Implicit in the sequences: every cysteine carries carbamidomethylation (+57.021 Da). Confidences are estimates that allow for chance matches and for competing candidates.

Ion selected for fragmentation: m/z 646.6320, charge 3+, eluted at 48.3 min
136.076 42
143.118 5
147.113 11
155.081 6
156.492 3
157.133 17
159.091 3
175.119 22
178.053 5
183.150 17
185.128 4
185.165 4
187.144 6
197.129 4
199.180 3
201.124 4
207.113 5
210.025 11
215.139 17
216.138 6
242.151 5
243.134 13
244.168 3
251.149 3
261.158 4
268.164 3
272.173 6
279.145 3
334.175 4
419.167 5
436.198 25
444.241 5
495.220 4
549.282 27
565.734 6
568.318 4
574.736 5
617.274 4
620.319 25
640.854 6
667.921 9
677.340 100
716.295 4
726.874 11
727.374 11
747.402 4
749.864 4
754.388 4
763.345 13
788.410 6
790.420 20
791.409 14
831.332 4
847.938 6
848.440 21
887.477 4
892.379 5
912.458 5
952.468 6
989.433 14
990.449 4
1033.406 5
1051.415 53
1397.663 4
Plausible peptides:
1. SGDTFHADYGPLGAITCR: confident
Formula: C83H124N24O28S
Calculated mass: 1936.8738 Da
Precursor error: +0.2 ppm
Intensity explained: 60%
Peak labels:
y(6)	677.340
b(10)	1051.415
imm(Y)	136.076
y(4)	549.282
y(3)	436.198
y(5)	620.319
y(1)	175.119
y(7)	790.420
internal-AI-28	157.133
internal-IT	215.139
internal-IT-28	187.144
b(11)-18^2+	565.734
internal-GP	155.081
y(3)-17	419.167
y(8)^2+	444.241
b(11)^2+	574.736
b(10)-18	1033.406
internal-LGA	242.151
b(8)	831.332
y(8)	887.477
internal-AI	185.128
internal-IT-18	197.129
b(7)	716.295
internal-GPL	268.164

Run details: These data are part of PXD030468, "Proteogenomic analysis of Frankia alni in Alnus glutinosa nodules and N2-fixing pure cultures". The sample derives from Frankia alni. Sample details: strain: ACN14a. Digestion protease: trypsin. The spectra were recorded on Q Exactive HF.